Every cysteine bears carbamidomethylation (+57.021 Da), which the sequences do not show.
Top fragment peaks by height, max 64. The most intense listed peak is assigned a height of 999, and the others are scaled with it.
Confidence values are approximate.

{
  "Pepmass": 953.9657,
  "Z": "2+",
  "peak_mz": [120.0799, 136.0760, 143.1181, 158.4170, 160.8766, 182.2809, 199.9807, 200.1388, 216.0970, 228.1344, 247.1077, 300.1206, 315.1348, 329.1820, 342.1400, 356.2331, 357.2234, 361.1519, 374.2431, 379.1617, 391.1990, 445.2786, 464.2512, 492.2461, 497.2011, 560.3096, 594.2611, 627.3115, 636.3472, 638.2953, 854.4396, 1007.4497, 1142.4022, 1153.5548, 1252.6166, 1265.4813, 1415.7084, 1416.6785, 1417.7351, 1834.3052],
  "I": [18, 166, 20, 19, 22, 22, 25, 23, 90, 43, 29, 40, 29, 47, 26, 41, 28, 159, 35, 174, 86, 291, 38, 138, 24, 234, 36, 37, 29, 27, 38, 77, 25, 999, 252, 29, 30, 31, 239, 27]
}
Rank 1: YTNLYVPSDFFN[Deamidated]AQVK
How sure: secure, 99%
Alternatives: -
PTMs: deamidation on N12 | Precursor error: +1.0 ppm | Matched intensity: 81% | Bond coverage: 8 of 15 | Order taken from the database: Y1-N3, P7-D9, Q14-K16
Marked peaks: y10 1153.55, y4 445.28, y11 1252.62, y5 560.31, b3 379.16, imm(Y) 136.08, b3-H2O 361.15, b4 492.25, internal TN 216.10, internal NLY 391.20, internal TNL 329.18, internal NL 228.13, y3-H2O 356.23, internal PSD 300.12, y7 854.44, a4 464.25, internal PSDFF 594.26, y3 374.24, y12 1415.71, b2-H2O 247.11, internal SDFF 497.20, internal NL-CO 200.14, imm(F) 120.08

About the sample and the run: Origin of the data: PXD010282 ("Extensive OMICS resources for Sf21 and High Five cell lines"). The study covers Spodoptera frugiperda and Trichoplusia ni. Sample details: strain: High Five; material: cells; extract: tryptic peptides, high pH reversed-phase prefractionated; method: MaxQuant Andromeda peak list, HCD FTMS. Enzymatic digestion was performed using trypsin. The peak lists were processed by MaxQuant, which moves fragments of known charge to their 1+ m/z.